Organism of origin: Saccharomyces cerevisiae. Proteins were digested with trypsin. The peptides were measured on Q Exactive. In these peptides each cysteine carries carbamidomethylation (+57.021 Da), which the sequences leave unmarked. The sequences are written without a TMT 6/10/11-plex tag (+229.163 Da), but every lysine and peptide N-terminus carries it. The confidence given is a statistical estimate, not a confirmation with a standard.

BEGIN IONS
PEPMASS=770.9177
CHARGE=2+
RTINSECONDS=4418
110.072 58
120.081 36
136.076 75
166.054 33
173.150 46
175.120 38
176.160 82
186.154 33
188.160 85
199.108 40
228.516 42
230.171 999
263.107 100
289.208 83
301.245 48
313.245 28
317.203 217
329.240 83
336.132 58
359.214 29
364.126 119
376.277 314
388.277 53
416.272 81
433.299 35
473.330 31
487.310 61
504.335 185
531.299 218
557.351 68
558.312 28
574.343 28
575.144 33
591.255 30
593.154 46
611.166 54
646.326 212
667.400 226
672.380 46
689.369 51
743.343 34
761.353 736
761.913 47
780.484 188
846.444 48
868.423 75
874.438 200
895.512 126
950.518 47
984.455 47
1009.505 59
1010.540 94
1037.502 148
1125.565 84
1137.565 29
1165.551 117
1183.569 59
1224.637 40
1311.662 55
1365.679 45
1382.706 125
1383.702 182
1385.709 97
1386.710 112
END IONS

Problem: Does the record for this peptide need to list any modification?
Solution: No, nothing to report.

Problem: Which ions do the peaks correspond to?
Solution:
376.277  y1 +K
504.335  y2 +Q
667.400  y3 +Y
780.484  y4 +I
895.512  y5 +D
1010.540  y6 +D
1125.565  y7 +D
1224.637  y8 +V
317.203  b1 +S
416.272  b2 +V
531.299  b3 +D
646.326  b4 +D
761.353  b5 +D
874.438  b6 +I
1037.502  b7 +Y
1165.551  b8 +Q
487.310  y2-17
743.343  b5-18
289.208  a1
388.277  a2
846.444  a6
1009.505  a7
1137.565  a8
761.913  parent-18^2+
136.076  Imm-Y
230.171  cleaved tag

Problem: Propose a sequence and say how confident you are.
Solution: SVDDDIYQK [almost certain, 99%]

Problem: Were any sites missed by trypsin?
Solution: The peptide contains none.